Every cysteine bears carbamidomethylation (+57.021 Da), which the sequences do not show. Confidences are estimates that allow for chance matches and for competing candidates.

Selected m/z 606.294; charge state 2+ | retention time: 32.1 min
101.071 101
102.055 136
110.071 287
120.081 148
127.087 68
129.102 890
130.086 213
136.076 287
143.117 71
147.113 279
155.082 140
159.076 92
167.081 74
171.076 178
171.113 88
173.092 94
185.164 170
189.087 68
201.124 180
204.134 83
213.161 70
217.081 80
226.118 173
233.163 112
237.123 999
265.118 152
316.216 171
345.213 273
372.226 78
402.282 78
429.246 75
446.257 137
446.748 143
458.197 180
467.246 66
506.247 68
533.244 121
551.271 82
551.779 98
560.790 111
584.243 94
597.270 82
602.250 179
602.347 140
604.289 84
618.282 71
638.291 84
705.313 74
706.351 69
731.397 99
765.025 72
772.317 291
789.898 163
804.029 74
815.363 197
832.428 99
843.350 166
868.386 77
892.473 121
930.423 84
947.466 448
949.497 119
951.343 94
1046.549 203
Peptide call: TYDTEGVTPTK
How sure: 99%
Mods: none
Calculated mass: 1210.5717 Da
Share of listed intensity explained: 41%
Bond coverage: 7 of 10
From protein: CB1 cannabinoid receptor-interacting protein 1 (CNRIP1, Q96F85)
Location: 88-98
Taxon: Homo sapiens
Cleavage: one end was not made by the enzyme
Order taken from the database: T1-Y2, G6-V7, P9-T10
Annotation:
102.055: imm. E
129.102: y1-18
130.086: y1-17
136.076: imm. Y
147.113: y1
237.123: a2
265.118: b2
345.213: y3
446.257: y4
602.347: y6
731.397: y7
832.428: y8
947.466: y9

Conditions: The sample comes from Homo sapiens. Sample details: material: brain; extract: sarkosyl-insoluble fraction; method: label-free LC-MS/MS, Q Exactive Plus. Enzyme used for proteolysis: trypsin. Fragmentation: HCD.